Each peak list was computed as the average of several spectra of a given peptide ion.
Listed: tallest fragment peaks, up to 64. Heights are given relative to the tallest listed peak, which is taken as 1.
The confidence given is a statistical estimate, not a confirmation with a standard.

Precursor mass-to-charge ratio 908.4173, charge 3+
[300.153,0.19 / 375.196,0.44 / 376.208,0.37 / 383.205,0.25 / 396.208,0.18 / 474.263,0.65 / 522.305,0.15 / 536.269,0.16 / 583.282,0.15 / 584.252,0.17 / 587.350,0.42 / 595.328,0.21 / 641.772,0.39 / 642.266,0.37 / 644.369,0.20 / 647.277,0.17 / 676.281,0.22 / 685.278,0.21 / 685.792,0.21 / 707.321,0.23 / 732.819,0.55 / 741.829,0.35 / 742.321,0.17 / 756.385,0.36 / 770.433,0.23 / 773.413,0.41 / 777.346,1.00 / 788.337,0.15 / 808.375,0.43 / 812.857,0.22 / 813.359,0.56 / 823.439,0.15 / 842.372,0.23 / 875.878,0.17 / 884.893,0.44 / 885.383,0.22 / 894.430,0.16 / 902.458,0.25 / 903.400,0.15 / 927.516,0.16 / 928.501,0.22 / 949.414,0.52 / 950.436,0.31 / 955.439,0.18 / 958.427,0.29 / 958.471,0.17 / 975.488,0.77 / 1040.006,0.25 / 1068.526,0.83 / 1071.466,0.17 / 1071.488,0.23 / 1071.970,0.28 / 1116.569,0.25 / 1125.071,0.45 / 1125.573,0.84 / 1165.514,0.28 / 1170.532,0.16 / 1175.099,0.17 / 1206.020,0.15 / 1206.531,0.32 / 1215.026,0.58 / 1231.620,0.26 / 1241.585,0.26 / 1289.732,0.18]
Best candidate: NHSHATQDLYDSIAAGSFPEWTLY - very likely, 90%
Species: Zea mays | Order taken from the database: N1-Y10, G16-S17, P19-E20, L23-Y24
Fragment annotation:
[300.153,0.19 none / 375.196,0.44 none / 376.208,0.37 none / 383.205,0.25 none / 396.208,0.18 y(3) / 474.263,0.65 none / 522.305,0.15 none / 536.269,0.16 none / 583.282,0.15 none / 584.252,0.17 b(10)²⁺ / 587.350,0.42 none / 595.328,0.21 none / 641.772,0.39 b(11)²⁺ / 642.266,0.37 b(11)²⁺+i / 644.369,0.20 none / 647.277,0.17 none / 676.281,0.22 b(12)-H2O²⁺ / 685.278,0.21 b(12)²⁺ / 685.792,0.21 none / 707.321,0.23 none / 732.819,0.55 b(13)-H2O²⁺ / 741.829,0.35 b(13)²⁺ / 742.321,0.17 b(13)²⁺+i / 756.385,0.36 none / 770.433,0.23 none / 773.413,0.41 none / 777.346,1.00 b(14)²⁺ / 788.337,0.15 none / 808.375,0.43 y(6) / 812.857,0.22 b(15)²⁺ / 813.359,0.56 none / 823.439,0.15 none / 842.372,0.23 none / 875.878,0.17 b(17)-H2O²⁺ / 884.893,0.44 b(17)²⁺ / 885.383,0.22 b(17)²⁺+i / 894.430,0.16 none / 902.458,0.25 none / 903.400,0.15 none / 927.516,0.16 none / 928.501,0.22 none / 949.414,0.52 b(18)-H2O²⁺ / 950.436,0.31 none / 955.439,0.18 y(7) / 958.427,0.29 b(18)²⁺ / 958.471,0.17 none / 975.488,0.77 none / 1040.006,0.25 none / 1068.526,0.83 none / 1071.466,0.17 none / 1071.488,0.23 b(20)²⁺ / 1071.970,0.28 none / 1116.569,0.25 none / 1125.071,0.45 none / 1125.573,0.84 none / 1165.514,0.28 none / 1170.532,0.16 y(10) / 1175.099,0.17 none / 1206.020,0.15 b(22)-H2O²⁺ / 1206.531,0.32 b(22)-NH3²⁺ / 1215.026,0.58 b(22)²⁺ / 1231.620,0.26 none / 1241.585,0.26 y(11) / 1289.732,0.18 none]

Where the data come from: Derived from Zea mays. The data were collected using CID fragmentation.